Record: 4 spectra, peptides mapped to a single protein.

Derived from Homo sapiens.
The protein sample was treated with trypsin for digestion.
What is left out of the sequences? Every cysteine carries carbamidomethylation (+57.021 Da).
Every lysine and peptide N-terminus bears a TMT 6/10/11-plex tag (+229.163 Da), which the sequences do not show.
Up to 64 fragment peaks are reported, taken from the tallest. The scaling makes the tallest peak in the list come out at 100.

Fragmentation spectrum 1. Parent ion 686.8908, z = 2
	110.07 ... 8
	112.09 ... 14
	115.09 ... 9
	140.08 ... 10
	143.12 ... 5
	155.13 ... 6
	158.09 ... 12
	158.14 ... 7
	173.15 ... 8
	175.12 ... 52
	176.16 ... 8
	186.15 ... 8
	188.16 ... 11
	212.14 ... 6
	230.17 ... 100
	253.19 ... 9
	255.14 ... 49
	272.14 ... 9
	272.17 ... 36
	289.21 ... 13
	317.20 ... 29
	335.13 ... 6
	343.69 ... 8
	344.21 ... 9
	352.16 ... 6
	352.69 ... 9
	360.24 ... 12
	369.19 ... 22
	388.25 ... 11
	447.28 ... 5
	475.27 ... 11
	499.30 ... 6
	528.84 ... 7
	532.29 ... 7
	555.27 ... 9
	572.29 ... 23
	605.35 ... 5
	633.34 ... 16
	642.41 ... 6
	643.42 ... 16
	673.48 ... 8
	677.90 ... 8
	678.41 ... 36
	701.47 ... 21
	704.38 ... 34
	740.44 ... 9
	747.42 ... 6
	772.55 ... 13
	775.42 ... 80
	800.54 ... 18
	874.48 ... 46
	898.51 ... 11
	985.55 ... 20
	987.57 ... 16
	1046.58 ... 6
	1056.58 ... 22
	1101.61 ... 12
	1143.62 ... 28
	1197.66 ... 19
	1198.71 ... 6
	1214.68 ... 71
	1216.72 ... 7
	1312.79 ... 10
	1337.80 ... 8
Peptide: SASGTAAVLNPR - 0.99
Ion assignments: 230.17 = whole tag | 775.42 = b7 | 175.12 = y1 | 255.14 = y2-NH3 | 874.48 = b8 | 272.17 = y2 | 704.38 = b6 | 317.20 = b1 | 369.19 = y3-NH3 | 1056.58 = y11 | 985.55 = y10 | 633.34 = b5 | 987.57 = b9 | 112.09 = imm. R-NH3 | 289.21 = a1 | 1101.61 = b10 | 360.24 = a2 | 158.09 = y1-NH3 | 475.27 = b3 | 898.51 = y9 | 740.44 = y7 | 532.29 = b4 | 499.30 = y4 | 747.42 = a7 | 447.28 = a3 | 605.35 = a5

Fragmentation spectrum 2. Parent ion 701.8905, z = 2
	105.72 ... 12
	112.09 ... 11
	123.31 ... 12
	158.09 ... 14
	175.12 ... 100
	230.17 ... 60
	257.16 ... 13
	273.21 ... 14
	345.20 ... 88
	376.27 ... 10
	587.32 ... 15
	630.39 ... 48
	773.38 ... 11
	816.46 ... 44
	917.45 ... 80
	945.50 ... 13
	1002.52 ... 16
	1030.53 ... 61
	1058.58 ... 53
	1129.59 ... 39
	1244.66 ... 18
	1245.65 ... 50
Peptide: DLEGESGLVVR - 0.99
Ion assignments: 175.12 = y1 | 345.20 = b1 | 917.45 = b7 | 1030.53 = b8 | 230.17 = whole tag | 1058.58 = y10 | 630.39 = y6 | 816.46 = y8 | 1129.59 = b9 | 587.32 = b3 | 158.09 = y1-NH3 | 257.16 = y2-NH3 | 945.50 = y9 | 773.38 = b5 | 112.09 = imm. R-NH3

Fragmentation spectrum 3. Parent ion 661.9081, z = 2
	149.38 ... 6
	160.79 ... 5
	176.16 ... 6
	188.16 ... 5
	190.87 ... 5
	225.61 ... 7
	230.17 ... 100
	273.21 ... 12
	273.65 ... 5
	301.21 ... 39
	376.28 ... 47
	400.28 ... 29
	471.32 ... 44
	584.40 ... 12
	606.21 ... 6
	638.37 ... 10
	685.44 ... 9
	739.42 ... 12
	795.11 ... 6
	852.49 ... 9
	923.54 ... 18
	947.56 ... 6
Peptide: AVAITFDK - 0.99
Ion assignments: 230.17 = whole tag | 376.28 = y1 | 471.32 = b3 | 301.21 = b1 | 400.28 = b2 | 923.54 = y6 | 273.21 = a1 | 739.42 = y4 | 584.40 = b4 | 638.37 = y3 | 685.44 = b5

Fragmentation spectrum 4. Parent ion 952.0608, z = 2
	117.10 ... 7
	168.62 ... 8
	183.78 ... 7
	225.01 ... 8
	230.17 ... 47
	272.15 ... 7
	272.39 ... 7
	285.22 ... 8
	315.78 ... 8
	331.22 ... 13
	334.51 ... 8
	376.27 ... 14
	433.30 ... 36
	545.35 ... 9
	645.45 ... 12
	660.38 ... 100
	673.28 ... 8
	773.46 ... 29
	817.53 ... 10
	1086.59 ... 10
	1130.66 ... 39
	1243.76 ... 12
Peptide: TTIDLPTDATVIGK - 0.99
Ion assignments: 660.38 = b4 | 230.17 = whole tag | 1130.66 = y9 | 433.30 = y2 | 773.46 = b5 | 376.27 = y1 | 331.22 = b1 | 645.45 = y4 | 1243.76 = y10 | 1086.59 = b8 | 817.53 = y6 | 545.35 = b3

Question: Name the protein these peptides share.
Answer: C2 domain-containing protein 5 (C2CD5, Q86YS7).

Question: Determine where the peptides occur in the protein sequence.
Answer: DLEGESGLVVR (227-237), SASGTAAVLNPR (428-439), TTIDLPTDATVIGK (497-510), AVAITFDK (791-798).

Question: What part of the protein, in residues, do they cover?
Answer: 45 of 1000 residues, which is 4%.